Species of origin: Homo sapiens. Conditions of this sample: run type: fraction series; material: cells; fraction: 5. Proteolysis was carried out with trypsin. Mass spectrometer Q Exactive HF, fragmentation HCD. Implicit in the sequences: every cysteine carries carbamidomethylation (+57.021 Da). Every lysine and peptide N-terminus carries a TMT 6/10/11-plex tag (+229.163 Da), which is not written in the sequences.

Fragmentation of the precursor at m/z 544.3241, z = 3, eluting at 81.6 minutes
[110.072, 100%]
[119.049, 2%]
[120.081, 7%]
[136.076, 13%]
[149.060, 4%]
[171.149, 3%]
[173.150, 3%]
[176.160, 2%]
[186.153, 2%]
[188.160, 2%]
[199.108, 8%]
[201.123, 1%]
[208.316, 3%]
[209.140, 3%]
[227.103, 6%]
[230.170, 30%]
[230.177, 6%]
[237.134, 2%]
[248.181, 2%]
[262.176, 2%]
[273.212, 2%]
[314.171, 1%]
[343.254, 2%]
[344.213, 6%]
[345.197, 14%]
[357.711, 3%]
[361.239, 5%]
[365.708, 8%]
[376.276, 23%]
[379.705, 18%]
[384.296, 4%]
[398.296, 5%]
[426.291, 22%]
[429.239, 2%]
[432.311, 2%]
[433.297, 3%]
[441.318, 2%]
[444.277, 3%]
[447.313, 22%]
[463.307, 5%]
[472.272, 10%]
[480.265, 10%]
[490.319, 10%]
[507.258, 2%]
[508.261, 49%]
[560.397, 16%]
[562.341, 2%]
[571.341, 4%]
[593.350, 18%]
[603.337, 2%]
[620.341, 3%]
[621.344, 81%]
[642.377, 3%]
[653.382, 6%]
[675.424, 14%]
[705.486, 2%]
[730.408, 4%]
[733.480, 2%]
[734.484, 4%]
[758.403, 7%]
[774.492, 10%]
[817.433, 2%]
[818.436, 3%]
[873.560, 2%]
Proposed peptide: DYIHVVDLAK - very strong, 99%
Modified residues: only the fixed ones | Chemical formula: C70[13C]8H125N15[15N]2O20 | Intensity explained: 71% | Backbone bonds with an ion: 9 of 9 | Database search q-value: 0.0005 | Protein's organism: Homo sapiens | Order taken from the database: none
Peak labels: 376.276 y1, 447.313 y2, 560.397 y3, 675.424 y4, 774.492 y5, 873.560 y6, 345.197 b1, 508.261 b2, 621.344 b3, 758.403 b4, 379.705 b4^2, 429.239 b5^2, 603.337 b3-H2O, 480.265 a2, 593.350 a3, 730.408 a4, 209.140 internal HV-CO, 237.134 internal HV, 314.171 internal VVD, 110.072 immonium H, 136.076 immonium Y, 230.170 tag ion